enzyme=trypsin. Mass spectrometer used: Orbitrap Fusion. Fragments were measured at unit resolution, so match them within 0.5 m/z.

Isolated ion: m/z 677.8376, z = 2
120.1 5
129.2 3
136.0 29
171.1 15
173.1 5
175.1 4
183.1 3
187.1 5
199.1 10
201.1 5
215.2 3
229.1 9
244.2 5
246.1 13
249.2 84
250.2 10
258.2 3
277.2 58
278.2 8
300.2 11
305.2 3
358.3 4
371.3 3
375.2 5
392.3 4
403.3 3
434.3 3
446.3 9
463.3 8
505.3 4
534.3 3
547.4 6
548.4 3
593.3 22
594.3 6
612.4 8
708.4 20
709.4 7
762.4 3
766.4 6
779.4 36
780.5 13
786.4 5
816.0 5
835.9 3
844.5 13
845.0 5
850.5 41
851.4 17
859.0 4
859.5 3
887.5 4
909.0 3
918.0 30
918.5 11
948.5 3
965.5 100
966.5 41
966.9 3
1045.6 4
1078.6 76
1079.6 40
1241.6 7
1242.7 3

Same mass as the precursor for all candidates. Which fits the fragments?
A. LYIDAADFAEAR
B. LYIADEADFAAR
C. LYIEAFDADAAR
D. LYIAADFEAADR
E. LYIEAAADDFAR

LYIDAADFAEAR, option A.

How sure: 99%
Annotation:
175.1,y1
246.1,y2
375.2,y3
446.3,y4
593.3,y5
708.4,y6
779.4,y7
850.5,y8
965.5,y9
1078.6,y10
1241.6,y11
277.2,b2
505.3,b4
229.1,y2-NH3
358.3,y3-NH3
948.5,y9-NH3
249.2,a2
120.1,imm F
136.0,imm Y
594.3,y5+i
709.4,y6+i
780.5,y7+i
851.4,y8+i
966.5,y9+i
1079.6,y10+i
1242.7,y11+i